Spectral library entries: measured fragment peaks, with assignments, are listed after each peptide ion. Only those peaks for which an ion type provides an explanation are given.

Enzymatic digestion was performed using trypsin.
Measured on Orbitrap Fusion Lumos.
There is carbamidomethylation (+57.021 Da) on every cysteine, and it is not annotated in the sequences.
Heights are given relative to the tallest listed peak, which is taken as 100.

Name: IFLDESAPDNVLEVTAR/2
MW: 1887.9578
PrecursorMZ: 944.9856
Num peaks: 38
120.081 13 imm(F)
175.119 6 y1
201.123 2 internal VT
229.118 5 internal LD
233.165 26 a2
245.076 6 internal DE
246.156 2 y2
261.159 26 b2
314.098 5 internal DES-H2O
327.130 4 internal PDN
330.176 3 y3-NH3
332.107 3 internal DES
347.203 7 y3
358.161 6 internal LDE
376.186 10 internal FLD
403.146 2 internal DESA
426.197 4 internal PDNV
445.196 2 internal LDES
446.272 10 y4
489.270 3 b4
505.230 3 internal FLDE
557.300 3 y10²⁺
575.317 6 y5
668.324 4 internal PDNVLE
688.399 9 y6
787.467 4 y7
901.509 22 y8
1016.537 4 y9
1096.565 3 y10-NH3
1113.588 100 y10
1184.626 22 y11
1253.650 2 y12-H2O
1271.658 25 y12
1382.695 3 y13-H2O
1400.701 10 y13
1498.713 2 y14-NH3
1515.727 16 y14
1628.809 7 y15
Assignment confidence: 0.99

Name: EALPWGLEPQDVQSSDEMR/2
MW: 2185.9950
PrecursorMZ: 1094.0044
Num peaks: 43
159.091 4 imm(W)
173.092 3 a2
175.119 4 y1
183.076 2 b2-H2O
201.087 7 b2
226.118 2 internal PQ
243.134 1 internal LE
244.109 2 internal WG
256.144 18 internal PW-CO
284.139 18 internal PW
296.160 1 b3-H2O
306.158 7 y2
314.170 2 b3
341.160 24 internal PWG
357.190 2 internal WGL
411.218 1 b4
435.201 11 y3
440.211 4 internal PQDV
454.245 9 internal LPWG
486.234 2 internal WGLE
550.229 1 y4
568.272 2 internal PQDVQ
583.287 13 internal PWGLE
626.328 2 a6
636.314 2 b6-H2O
654.324 4 b6
706.280 3 y6-H2O
724.291 8 y6
835.329 2 y7-NH3
852.349 7 y7
937.417 2 y16²⁺
951.415 21 y8
1066.443 7 y9
1194.500 2 y10
1273.541 4 y11-H2O
1291.554 100 y11
1402.590 3 y12-H2O
1403.579 3 y12-NH3
1420.598 19 y12
1533.682 6 y13
1590.698 19 y14
1873.839 1 y16
1874.827 2 y16+i
Assignment confidence: 0.99

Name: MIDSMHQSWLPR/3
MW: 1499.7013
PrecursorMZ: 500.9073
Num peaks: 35
104.053 41 imm(M)
110.071 35 imm(H)
159.091 3 imm(W)
175.071 2 internal DS-CO
175.119 11 y1
203.066 3 internal DS
217.137 95 a2
229.118 4 internal ID
241.111 2 internal MH-CO
245.132 7 b2
255.145 13 y2-NH3
266.124 8 internal HQ
269.106 6 internal MH
272.171 39 y2
316.149 6 internal IDS
356.138 4 internal SMH
385.256 14 y3
397.166 2 internal MHQ
453.241 2 y7-H2O²⁺
471.164 15 internal DSMH
484.199 2 internal SMHQ
571.338 12 y4
658.366 67 y5
676.329 2 y11-H2O²⁺
768.415 9 y6-H2O
769.402 12 y6-NH3
786.424 85 y6
923.482 100 y7
1054.524 14 y8
1124.532 5 y9-NH3
1141.555 2 y9
1239.561 26 y10-NH3
1256.581 76 y10
1352.642 6 y11-NH3
1369.667 29 y11
Assignment confidence: 0.99

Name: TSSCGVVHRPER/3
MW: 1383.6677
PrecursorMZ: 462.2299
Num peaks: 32
110.071 2 imm(H)
133.043 2 imm(C(cam))
147.076 2 internal SS-CO
161.092 18 a2
171.076 4 b2-H2O
175.071 1 internal SS
175.119 10 y1
189.087 9 b2
248.070 2 internal SC
258.108 2 b3-H2O
305.090 3 internal SCG
317.128 2 internal CGV
384.191 1 y3-NH3
399.536 1 y10³⁺
401.213 8 y3
404.160 1 internal SCGV
540.288 3 y4-NH3
589.794 3 y10-H2O²⁺
677.347 8 y5-NH3
694.372 6 y5
776.414 7 y6-NH3
793.441 8 y6
892.506 5 y7
932.506 6 y8-NH3
949.530 43 y8
1092.536 8 y9-NH3
1109.561 46 y9
1178.586 2 y10-H2O
1179.570 11 y10-NH3
1196.592 100 y10
1265.610 8 y11-H2O
1283.623 43 y11
Assignment confidence: 0.99

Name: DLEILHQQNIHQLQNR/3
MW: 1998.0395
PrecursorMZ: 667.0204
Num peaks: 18
110.071 28 imm(H)
175.119 57 y1
201.123 71 a2
229.118 38 b2
358.160 51 b3
530.304 23 y4
658.363 33 y5
795.421 46 y6
1022.548 17 y8
1150.604 27 y9
1261.645 33 y10-NH3
1278.664 31 y10
1398.698 13 y11-NH3
1415.723 100 y11
1528.806 41 y12
1641.882 19 y13
1770.928 15 y14
1999.056 32 precursor
Assignment confidence: 0.99